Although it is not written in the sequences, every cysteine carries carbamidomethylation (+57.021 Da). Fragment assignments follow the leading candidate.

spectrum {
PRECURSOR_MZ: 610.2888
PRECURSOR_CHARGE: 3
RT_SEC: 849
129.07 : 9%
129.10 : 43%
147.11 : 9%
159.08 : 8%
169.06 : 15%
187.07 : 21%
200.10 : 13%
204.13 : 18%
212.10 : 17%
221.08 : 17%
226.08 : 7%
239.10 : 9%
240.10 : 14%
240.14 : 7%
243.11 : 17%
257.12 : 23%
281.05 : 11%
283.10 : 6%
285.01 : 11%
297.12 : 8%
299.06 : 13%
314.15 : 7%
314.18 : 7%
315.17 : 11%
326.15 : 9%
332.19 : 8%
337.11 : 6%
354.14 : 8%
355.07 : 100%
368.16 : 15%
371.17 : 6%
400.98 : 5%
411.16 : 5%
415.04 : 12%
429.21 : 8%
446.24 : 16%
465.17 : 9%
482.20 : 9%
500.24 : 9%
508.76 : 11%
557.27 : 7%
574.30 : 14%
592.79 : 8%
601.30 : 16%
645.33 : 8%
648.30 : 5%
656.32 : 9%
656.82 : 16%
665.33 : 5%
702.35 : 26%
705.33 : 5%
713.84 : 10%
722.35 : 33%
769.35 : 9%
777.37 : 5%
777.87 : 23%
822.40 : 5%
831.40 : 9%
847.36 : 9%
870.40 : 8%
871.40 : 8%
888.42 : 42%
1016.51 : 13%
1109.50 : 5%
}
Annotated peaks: 147.11 y1 +K, 204.13 y2 +G, 332.19 y3 +Q, 446.24 y4 +N, 574.30 y5 +Q, 645.33 y6 +A, 702.35 y7 +G, 831.40 y8 +E, 888.42 y9 +G, 1016.51 y10 +K, 508.76 y10++, 601.30 y12++ +GQ, 665.33 y13++ +Q, 722.35 y14++ +N, 187.07 b2 +EG, 129.10 y1-H2O, 314.18 y3-H2O, 315.17 y3-NH3, 429.21 y4-NH3, 557.27 y5-NH3, 870.40 y9-H2O, 871.40 y9-NH3, 500.24 y10-NH3++, 592.79 y12-NH3++, 656.32 y13-H2O++, 656.82 y13-NH3++, 713.84 y14-NH3++, 777.37 y15-H2O++, 777.87 y15-NH3++, 169.06 b2-H2O, 240.10 b3-H2O, 368.16 b4-H2O, 482.20 b5-H2O, 1109.50 b11-H2O, 159.08 a2, 129.07 int GA, 200.10 int AQ, 243.11 int QN, 257.12 int GAQ, 314.15 int AQN, 371.17 int QNQ
Plausible peptides:
1. EGAQNQGQKGEGAQNQGK (0.99)
Elemental formula: C71H117N27O30
Monoisotopic mass: 1827.8460 Da
Share of listed intensity explained: 66%
Bond coverage: 14 of 17
Protein match: Ribosome-binding protein 1 (RRBP1, Q9P2E9)
Residues: 503-520
Taxon: Homo sapiens
Measured neutral mass: 1827.845 Da

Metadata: This sample is of Homo sapiens origin. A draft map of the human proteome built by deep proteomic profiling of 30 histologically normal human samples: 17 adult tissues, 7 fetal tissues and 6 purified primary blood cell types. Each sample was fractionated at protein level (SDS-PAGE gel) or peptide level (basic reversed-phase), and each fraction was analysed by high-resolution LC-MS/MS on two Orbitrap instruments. Sample conditions: clinical group: histologically normal; time: fetal; material: gut; extract: basic reversed-phase peptide fractionation; method: basic reversed-phase fractionation, LTQ Orbitrap Elite; fraction: 14. Dissociation method: HCD.